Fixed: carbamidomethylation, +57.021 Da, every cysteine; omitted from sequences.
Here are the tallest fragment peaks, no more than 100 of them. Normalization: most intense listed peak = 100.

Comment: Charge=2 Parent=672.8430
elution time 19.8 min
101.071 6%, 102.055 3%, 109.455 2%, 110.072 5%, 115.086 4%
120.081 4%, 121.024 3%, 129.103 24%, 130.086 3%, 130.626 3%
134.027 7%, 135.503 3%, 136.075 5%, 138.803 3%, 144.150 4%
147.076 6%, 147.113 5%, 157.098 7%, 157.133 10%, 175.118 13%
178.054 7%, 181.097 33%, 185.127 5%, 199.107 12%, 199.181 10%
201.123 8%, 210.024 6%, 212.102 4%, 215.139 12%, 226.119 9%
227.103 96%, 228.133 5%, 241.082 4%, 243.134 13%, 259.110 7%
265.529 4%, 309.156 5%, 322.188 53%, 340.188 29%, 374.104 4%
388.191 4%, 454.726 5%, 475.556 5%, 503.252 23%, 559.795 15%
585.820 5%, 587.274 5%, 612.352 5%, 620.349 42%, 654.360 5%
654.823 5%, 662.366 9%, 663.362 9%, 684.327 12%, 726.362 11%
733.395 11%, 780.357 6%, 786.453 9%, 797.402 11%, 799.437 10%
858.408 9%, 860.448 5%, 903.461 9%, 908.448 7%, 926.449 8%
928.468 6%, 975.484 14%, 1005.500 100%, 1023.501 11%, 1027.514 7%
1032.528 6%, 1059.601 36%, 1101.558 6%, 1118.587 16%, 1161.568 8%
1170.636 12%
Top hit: PEIPKDDLDFR
Chance of being right: 0.99
Molecular formula: C60H93N15O20; Calculated monoisotopic mass: 1343.6721 Da; Precursor error: -0.5 ppm; Intensity explained: 47%; Cleavages seen: 6 of 10; Protein match: Cilia- and flagella-associated protein 276 (CFAP276, Q5T5A4); Residues: 65-75; Organism: Homo sapiens; Precursor neutral mass: 1343.671 Da
Peak labels: 1005.500 y8; 227.103 b2; 322.188 y2; 340.188 b3; 503.252 y8++; 1118.587 y9; 559.795 y9++; 243.134 internal-EI; 175.118 y1; 215.139 internal-EI-CO; 199.107 a2; 1023.501 b9; 908.448 y7; 1101.558 y9-NH3; 780.357 y6; 454.726 y7++; 120.081 immonium F; 102.055 immonium E

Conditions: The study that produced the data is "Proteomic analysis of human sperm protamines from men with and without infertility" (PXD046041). Material from Homo sapiens was analysed. Experimental condition: material: sperm; extract: acid-extracted protamines, gel bands of protamine 1 and 2. Proteolytic enzyme: trypsin. Instrument for these spectra: Orbitrap Fusion Lumos.